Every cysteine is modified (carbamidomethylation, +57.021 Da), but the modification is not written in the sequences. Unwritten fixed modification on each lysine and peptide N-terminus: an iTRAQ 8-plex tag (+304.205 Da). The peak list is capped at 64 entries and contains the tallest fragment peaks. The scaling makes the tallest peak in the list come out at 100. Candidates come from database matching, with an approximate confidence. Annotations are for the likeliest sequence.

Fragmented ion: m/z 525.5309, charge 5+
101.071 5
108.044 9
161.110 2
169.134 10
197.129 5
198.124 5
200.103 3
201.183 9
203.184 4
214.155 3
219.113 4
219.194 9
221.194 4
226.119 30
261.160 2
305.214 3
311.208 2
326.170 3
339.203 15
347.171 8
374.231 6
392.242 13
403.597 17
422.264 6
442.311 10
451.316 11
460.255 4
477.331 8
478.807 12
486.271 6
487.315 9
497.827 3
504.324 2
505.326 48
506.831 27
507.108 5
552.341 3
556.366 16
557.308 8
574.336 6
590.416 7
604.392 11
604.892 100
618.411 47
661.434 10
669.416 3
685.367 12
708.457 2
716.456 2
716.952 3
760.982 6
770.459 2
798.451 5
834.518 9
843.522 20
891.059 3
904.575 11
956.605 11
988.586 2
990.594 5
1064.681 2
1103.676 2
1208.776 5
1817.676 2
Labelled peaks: immonium Q = 101.071, PV-28 internal = 169.134, PV internal = 197.129, PQ-28 internal = 198.124, AQ internal = 200.103, FA internal = 219.113, PQ internal = 226.119, IF internal = 261.160, cleaved tag = 305.214, PVE internal = 326.170, LPQ internal = 339.203, FAQ internal = 347.171, b1 = 392.242, y5^3+ = 403.597, y2^2+ = 442.311, y1 = 451.316, QIFA internal = 460.255, a2 = 477.331, PQIF internal = 486.271, b2-18 = 487.315, y3-18^2+ = 497.827, b2 = 505.326, y3^2+ = 506.831, y4^2+ = 556.366, PQIFA internal = 557.308, a3 = 590.416, y5^2+ = 604.892, b3 = 618.411, y6^2+ = 661.434, y12^3+ = 669.416, PQIFAQ internal = 685.367, y7-18^2+ = 716.456, y7-17^2+ = 716.952, y8^2+ = 760.982, y9^2+ = 834.518, b5 = 843.522, y10^2+ = 891.059, b6 = 956.605, b7 = 1103.676, y5 = 1208.776
Match: SLLPQIFAQLPVEKK (almost certain, 99%)
Mods: only the fixed ones
Molecular formula: C102[13C]21H207N28[15N]3O30
Theoretical neutral mass: 2622.6241 Da
Matched intensity: 80%
Bond coverage: 12 of 14
Residues whose order the peaks leave open: P4-Q5, A8-Q9

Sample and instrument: Derived from Phaeodactylum tricornutum. Sample conditions: material: cells; fraction: fraction 3. Mass spectrometer used: LTQ Orbitrap Velos.